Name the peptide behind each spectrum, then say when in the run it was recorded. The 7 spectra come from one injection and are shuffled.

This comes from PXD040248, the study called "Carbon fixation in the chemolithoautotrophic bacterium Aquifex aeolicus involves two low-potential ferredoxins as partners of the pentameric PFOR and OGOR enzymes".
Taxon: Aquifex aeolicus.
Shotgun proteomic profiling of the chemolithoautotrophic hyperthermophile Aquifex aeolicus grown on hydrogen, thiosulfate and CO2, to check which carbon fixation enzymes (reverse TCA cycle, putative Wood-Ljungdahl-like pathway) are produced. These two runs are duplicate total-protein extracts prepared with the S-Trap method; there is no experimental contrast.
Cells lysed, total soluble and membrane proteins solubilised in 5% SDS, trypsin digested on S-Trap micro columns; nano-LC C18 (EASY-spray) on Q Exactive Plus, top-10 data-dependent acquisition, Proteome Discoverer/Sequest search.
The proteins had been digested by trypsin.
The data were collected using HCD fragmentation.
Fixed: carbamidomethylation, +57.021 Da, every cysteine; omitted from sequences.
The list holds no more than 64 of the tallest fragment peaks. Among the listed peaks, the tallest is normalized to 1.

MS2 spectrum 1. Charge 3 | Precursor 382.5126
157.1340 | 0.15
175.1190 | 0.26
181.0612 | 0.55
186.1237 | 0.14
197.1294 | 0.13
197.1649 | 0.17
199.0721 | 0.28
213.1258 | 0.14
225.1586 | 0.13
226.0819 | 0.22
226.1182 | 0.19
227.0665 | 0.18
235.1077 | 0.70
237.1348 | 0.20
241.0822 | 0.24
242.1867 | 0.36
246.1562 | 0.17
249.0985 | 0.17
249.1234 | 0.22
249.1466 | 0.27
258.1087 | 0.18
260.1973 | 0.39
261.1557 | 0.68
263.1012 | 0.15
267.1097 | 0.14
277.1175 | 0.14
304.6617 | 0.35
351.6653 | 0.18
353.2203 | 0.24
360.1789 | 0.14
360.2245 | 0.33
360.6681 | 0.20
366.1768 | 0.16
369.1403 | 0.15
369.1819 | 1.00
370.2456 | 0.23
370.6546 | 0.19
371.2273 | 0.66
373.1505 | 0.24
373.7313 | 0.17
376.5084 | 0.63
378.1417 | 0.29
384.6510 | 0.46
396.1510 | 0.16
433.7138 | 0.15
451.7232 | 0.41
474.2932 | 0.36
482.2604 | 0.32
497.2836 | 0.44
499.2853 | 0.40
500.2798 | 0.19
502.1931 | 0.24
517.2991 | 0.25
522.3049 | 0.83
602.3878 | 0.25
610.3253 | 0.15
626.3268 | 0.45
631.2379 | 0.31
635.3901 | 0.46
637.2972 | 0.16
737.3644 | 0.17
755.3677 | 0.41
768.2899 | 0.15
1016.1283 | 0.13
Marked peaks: y2 +NK = 261.1557; y3 +V = 360.2245; y4 +H = 497.2836; y4²⁺ = 249.1466; y5 +E = 626.3268; y6 +E = 755.3677; y7²⁺ +F = 451.7232; y5-H2O²⁺ = 304.6617; y6-H2O = 737.3644; y6-H2O²⁺ = 369.1819; b2-H2O = 226.0819; b2-NH3 = 227.0665; b3-H2O = 373.1505; b4-H2O = 502.1931; b5-H2O = 631.2379; b6-H2O = 768.2899; b6-H2O²⁺ = 384.6510; p-H2O³⁺ = 376.5084; internal-EHV = 366.1768; internal-EEH-H2O = 378.1417; internal-EEH = 396.1510
Best hit: QDFEEHVNK [0.99]
Elution time: 21.7 minutes

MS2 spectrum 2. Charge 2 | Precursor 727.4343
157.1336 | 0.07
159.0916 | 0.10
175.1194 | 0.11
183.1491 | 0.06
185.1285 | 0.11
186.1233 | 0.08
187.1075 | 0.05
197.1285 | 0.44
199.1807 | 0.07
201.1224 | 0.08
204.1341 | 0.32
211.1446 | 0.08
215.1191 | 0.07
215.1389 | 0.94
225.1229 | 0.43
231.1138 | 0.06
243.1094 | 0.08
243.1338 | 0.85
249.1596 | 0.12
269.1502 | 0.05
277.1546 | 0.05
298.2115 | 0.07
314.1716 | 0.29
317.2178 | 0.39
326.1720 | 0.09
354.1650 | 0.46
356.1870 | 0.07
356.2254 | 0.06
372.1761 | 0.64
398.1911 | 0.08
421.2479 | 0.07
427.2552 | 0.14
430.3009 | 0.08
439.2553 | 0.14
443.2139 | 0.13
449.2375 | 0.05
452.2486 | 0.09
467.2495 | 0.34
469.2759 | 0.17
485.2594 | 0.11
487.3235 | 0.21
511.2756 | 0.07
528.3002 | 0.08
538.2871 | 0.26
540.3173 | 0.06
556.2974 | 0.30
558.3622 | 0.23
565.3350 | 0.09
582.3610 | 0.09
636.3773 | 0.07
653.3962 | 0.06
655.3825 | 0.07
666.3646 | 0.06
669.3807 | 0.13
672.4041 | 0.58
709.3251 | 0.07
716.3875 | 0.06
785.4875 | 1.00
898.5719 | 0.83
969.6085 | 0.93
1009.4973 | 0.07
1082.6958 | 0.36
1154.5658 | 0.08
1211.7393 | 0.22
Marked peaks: y2 +GK = 204.1341; y3 +L = 317.2178; y4 +I = 430.3009; y5 +G = 487.3235; y6 +A = 558.3622; y7 +N = 672.4041; y8 +L = 785.4875; y9 +I = 898.5719; y10 +A = 969.6085; y11 +L = 1082.6958; y12 +E = 1211.7393; b2 +EL = 243.1338; b3 +E = 372.1761; b4 +L = 485.2594; b5 +A = 556.2974; b6 +I = 669.3807; y2-H2O = 186.1233; y2-NH3 = 187.1075; y7-NH3 = 655.3825; b2-H2O = 225.1229; b3-H2O = 354.1650; b4-H2O = 467.2495; b5-H2O = 538.2871; a2 = 215.1389; a5 = 528.3002; internal-LA-CO = 157.1336; internal-LA = 185.1285; internal-NAG = 243.1094; internal-LAI = 298.2115; internal-ELA = 314.1716; internal-LELA = 427.2552
Best hit: ELELAILNAGILGK [0.99]
Elution time: 137.2 minutes

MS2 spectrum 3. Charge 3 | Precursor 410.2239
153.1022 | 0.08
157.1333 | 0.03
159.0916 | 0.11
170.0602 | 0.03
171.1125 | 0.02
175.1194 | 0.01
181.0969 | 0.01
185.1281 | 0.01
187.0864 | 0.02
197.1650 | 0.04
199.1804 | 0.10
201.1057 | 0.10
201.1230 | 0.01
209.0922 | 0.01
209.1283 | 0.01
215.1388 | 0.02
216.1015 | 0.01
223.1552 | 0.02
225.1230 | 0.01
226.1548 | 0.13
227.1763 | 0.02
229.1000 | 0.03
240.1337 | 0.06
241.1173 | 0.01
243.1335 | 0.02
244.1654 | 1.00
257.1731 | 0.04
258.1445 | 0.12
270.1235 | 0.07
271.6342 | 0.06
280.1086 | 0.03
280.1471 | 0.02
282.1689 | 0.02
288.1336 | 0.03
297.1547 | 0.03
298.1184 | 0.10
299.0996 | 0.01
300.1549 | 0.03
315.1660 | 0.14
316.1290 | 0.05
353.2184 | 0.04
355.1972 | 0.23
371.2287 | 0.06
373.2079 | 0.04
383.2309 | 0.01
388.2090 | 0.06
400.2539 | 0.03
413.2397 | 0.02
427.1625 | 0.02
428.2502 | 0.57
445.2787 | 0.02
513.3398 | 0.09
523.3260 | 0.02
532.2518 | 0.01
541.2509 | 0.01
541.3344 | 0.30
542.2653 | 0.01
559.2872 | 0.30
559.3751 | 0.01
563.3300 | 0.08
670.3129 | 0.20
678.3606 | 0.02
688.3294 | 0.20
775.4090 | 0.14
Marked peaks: y2 +PK = 244.1654; y3 +E = 373.2079; y4 +W = 559.2872; y4²⁺ = 280.1471; y5 +E = 688.3294; b2 +KE = 258.1445; b3 +L = 371.2287; b4 +G = 428.2502; b5 +I = 541.3344; y2-H2O = 226.1548; y3-H2O = 355.1972; y4-NH3 = 542.2653; y4-NH3²⁺ = 271.6342; y5-H2O = 670.3129; b2-H2O = 240.1337; b2-NH3 = 241.1173; b3-H2O = 353.2184; b5-H2O = 523.3260; a4 = 400.2539; a5 = 513.3398; internal-LG = 171.1125; internal-EL-CO = 215.1388; internal-EL-H2O = 225.1230; internal-EL = 243.1335; internal-EW-CO = 288.1336; internal-EW-H2O = 298.1184; internal-ELG = 300.1549; internal-EW = 316.1290; internal-ELGI = 413.2397; imm W = 159.0916
Best hit: KELGIEWEPK [0.99]
Elution time: 73.5 minutes

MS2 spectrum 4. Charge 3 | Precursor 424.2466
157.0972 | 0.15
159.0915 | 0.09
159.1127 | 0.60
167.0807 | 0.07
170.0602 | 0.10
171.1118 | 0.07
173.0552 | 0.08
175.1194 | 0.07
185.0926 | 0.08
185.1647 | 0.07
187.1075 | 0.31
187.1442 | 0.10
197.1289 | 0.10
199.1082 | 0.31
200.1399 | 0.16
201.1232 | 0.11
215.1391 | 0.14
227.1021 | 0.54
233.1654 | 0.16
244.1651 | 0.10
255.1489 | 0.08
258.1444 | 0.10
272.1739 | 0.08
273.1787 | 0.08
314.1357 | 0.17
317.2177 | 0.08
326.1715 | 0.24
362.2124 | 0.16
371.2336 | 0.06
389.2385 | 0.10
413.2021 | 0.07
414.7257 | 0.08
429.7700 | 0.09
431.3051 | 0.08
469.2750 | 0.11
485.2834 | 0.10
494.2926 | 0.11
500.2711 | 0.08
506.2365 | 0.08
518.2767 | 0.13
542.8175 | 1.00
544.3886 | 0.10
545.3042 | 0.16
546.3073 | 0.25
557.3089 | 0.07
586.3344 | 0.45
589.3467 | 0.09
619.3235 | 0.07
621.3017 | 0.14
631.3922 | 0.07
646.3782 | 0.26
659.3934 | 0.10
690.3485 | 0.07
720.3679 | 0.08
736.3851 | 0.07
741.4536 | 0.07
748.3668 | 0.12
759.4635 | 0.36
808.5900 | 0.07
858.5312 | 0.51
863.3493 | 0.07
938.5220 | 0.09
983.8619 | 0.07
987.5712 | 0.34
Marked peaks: y3 +LEK = 389.2385; y4 +E = 518.2767; y5 +K = 646.3782; y6 +L = 759.4635; y7 +V = 858.5312; y7²⁺ = 429.7700; y8 +E = 987.5712; y8²⁺ = 494.2926; y9²⁺ +P = 542.8175; y9³⁺ = 362.2124; y10²⁺ +S = 586.3344; b2 +VS = 187.1075; b4 +PE = 413.2021; y2-H2O = 258.1444; y3-H2O = 371.2336; y4-H2O = 500.2711; y6-H2O = 741.4536; y8-H2O²⁺ = 485.2834; a2 = 159.1127; internal-SP-CO = 157.0972; internal-SP-H2O = 167.0807; internal-SP = 185.0926; internal-PE-CO = 199.1082; internal-PE = 227.1021; internal-SPE = 314.1357; internal-PEV = 326.1715
Best hit: VSPEVLKELEK [0.99]
Elution time: 77.6 minutes

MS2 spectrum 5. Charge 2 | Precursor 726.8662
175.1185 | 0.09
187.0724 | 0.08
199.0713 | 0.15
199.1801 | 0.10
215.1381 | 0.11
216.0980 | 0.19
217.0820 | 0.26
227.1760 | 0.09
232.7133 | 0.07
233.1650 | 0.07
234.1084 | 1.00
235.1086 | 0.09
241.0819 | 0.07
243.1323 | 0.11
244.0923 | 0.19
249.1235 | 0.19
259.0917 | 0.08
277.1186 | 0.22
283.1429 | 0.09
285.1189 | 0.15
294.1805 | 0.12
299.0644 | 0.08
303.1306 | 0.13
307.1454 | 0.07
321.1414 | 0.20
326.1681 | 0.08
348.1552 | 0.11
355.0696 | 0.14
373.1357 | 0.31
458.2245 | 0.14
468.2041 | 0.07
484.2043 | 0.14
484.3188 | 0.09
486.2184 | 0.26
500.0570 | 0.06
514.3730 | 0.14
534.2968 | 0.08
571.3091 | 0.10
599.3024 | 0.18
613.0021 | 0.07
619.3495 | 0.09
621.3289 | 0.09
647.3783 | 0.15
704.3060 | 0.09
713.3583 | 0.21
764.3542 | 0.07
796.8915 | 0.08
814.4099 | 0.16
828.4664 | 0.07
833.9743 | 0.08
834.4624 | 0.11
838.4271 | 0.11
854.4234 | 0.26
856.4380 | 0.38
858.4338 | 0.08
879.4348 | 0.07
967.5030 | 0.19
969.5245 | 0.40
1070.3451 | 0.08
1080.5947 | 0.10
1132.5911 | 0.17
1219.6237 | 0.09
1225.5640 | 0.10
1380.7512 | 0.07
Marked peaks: y2 +SQ = 234.1084; y3 +S = 321.1414; y4 +Y = 484.2043; y7 +KEI = 854.4234; y8 +L = 967.5030; y9 +I = 1080.5947; b3 +GGE = 244.0923; b4 +E = 373.1357; b5 +I = 486.2184; b6 +L = 599.3024; b8 +KE = 856.4380; b9 +I = 969.5245; b10 +Y = 1132.5911; b11 +S = 1219.6237; y2-NH3 = 217.0820; y3-H2O = 303.1306; b5-H2O = 468.2041; b8-H2O = 838.4271; a3 = 216.0980; a5 = 458.2245; a6 = 571.3091; internal-GE = 187.0724; internal-IL-CO = 199.1801; internal-EI-CO = 215.1381; internal-IL = 227.1760; internal-EE-H2O = 241.0819; internal-EI = 243.1323; internal-EE = 259.0917
Best hit: GGEEILKEIYSSQ [0.99]
Elution time: 120.8 minutes

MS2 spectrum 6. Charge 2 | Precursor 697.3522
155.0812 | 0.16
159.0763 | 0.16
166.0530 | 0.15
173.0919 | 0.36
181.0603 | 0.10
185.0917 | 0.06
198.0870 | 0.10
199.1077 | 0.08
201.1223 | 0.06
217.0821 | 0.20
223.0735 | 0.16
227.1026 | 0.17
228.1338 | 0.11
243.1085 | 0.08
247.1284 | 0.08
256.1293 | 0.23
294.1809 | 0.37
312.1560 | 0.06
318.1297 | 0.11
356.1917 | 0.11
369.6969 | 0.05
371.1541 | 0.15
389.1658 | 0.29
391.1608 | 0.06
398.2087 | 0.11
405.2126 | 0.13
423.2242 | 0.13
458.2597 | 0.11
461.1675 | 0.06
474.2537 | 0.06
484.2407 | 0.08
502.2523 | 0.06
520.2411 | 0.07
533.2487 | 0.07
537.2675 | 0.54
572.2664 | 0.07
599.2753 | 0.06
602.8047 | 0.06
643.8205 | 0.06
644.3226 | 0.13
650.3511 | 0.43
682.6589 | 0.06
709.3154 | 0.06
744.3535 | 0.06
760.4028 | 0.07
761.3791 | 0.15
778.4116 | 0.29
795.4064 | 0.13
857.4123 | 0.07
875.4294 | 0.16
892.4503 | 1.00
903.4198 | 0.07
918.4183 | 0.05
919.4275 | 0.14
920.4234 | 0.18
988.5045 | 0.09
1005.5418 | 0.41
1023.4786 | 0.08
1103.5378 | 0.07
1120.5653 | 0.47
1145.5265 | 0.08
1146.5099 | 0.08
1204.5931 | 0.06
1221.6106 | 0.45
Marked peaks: y2 +FK = 294.1809; y3 +E = 423.2242; y4 +N = 537.2675; y5 +I = 650.3511; y6 +Q = 778.4116; y7 +N = 892.4503; y8 +L = 1005.5418; y9 +D = 1120.5653; y10 +T = 1221.6106; b2 +AT = 173.0919; b4 +TD = 389.1658; b5 +L = 502.2523; b7 +NQ = 744.3535; y3-H2O = 405.2126; y4-NH3 = 520.2411; y6-H2O = 760.4028; y6-NH3 = 761.3791; y7-NH3 = 875.4294; y8-NH3 = 988.5045; y9-NH3 = 1103.5378; y10-NH3 = 1204.5931; b2-H2O = 155.0812; b3-H2O = 256.1293; b4-H2O = 371.1541; b5-H2O = 484.2407; b6-NH3 = 599.2753; a5 = 474.2537; internal-TD = 217.0821; internal-LN = 228.1338; internal-NQ = 243.1085; internal-TTD = 318.1297; internal-LNQ = 356.1917; internal-NEF = 391.1608
Best hit: ATTDLNQINEFK [0.99]
Elution time: 84.9 minutes

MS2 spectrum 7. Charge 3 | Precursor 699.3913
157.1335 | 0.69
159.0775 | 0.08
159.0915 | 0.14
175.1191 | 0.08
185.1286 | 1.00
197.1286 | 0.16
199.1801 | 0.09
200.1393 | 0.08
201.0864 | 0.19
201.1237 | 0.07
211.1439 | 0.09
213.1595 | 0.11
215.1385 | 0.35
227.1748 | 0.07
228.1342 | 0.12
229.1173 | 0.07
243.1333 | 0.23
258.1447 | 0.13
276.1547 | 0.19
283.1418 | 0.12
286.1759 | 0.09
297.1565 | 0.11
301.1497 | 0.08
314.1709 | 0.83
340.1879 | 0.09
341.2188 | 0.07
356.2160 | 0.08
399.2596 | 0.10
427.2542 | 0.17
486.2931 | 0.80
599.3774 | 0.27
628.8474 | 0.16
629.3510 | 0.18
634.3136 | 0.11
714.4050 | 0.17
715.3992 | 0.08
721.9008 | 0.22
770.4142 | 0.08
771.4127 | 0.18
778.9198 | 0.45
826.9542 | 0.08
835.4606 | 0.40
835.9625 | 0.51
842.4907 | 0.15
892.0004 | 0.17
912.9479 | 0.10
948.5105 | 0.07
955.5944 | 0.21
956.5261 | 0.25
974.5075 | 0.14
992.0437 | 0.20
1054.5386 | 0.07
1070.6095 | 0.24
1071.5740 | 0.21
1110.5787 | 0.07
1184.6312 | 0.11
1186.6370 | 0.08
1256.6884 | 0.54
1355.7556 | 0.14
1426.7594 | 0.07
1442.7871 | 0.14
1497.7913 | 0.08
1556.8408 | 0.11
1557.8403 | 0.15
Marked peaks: y2 +EK = 276.1547; y4 +PL = 486.2931; y5 +I = 599.3774; y6 +D = 714.4050; y7 +K = 842.4907; y9 +DL = 1070.6095; y10 +W = 1256.6884; y10²⁺ = 628.8474; y11 +V = 1355.7556; y12 +S = 1442.7871; y12²⁺ = 721.9008; y13 +N = 1556.8408; y13²⁺ = 778.9198; y14²⁺ +I = 835.4606; y15²⁺ +I = 892.0004; y16²⁺ +E = 956.5261; y17²⁺ +A = 992.0437; b2 +IA = 185.1286; b3 +E = 314.1709; b4 +I = 427.2542; b13 = 1497.7913; y2-H2O = 258.1447; y13-NH3²⁺ = 770.4142; y14-NH3²⁺ = 826.9542; a2 = 157.1335; a3 = 286.1759; a4 = 399.2596; internal-II-CO = 199.1801; internal-IN-CO = 200.1393; internal-AE = 201.0864; internal-DL-CO = 201.1237; internal-IP = 211.1439; internal-EI-CO = 215.1385; internal-II = 227.1748; internal-IN = 228.1342; internal-DL = 229.1173; internal-EI = 243.1333; internal-NSV-H2O = 283.1418; internal-NSV = 301.1497; internal-PLE = 340.1879; internal-IIN = 341.2188; internal-EII = 356.2160; imm W = 159.0915; y10²⁺ M+1 = 629.3510; y14²⁺ M+1 = 835.9625; y13 M+1 = 1557.8403
Best hit: IAEIINSVWDLKDIPLEK [0.99]
Elution time: 135.5 minutes